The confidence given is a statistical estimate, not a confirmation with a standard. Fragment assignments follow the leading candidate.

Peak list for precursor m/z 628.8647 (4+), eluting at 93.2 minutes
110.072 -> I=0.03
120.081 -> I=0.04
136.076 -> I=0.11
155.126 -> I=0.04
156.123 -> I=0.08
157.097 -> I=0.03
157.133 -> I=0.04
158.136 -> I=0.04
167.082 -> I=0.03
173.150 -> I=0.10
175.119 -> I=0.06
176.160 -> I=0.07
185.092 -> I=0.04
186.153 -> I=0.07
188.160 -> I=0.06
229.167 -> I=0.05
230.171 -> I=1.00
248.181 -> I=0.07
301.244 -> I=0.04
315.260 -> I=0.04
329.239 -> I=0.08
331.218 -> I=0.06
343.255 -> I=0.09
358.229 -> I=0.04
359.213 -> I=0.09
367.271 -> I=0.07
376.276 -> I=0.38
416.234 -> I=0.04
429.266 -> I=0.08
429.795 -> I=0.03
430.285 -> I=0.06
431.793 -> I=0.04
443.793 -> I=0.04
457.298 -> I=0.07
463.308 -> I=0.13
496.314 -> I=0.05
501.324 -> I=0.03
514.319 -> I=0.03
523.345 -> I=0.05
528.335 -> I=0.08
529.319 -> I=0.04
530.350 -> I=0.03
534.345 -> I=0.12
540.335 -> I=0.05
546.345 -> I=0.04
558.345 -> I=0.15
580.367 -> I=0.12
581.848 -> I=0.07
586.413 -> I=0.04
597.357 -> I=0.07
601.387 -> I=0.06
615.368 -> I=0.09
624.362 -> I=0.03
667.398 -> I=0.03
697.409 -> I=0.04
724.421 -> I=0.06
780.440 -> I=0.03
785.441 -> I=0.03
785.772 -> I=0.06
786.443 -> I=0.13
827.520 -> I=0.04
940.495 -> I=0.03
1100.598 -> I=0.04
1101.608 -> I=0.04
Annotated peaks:
* 376.28 = y1 +K(tmt)
* 367.27 = y2^2 +K(tmt)
* 431.79 = y3^2 +E
* 496.31 = y4^2 +E
* 359.21 = b1 +(tmt)-E
* 416.23 = b2 +G
* 529.32 = b3 +L
* 443.79 = b4^2 +K(tmt)
* 581.85 = b6^2 +FE
* 331.22 = a1
* 501.32 = a3
* 624.36 = parent-H2O^4
* 120.08 = immonium F
* 230.17 = cleaved tag
Potential peptides: {"(tmt)-EGLK(tmt)FEETEEEK(tmt)K(tmt)": "99%"}
Modified residues: a TMT 6/10/11-plex tag on the N-terminus, a TMT 6/10/11-plex tag on K4, a TMT 6/10/11-plex tag on K12 and a TMT 6/10/11-plex tag on K13
Formula: C101[13C]16H190N20[15N]4O35
Precursor mass error: +2.1 ppm
Bonds covered: 9 of 12
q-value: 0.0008
Neutral mass: 2511.430 Da
Residues whose order the peaks leave open: F5-E6, E7-E9

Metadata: This one is from Emiliania huxleyi. For digestion, trypsin was used. MS instrument: Q Exactive HF | fragmentation: HCD.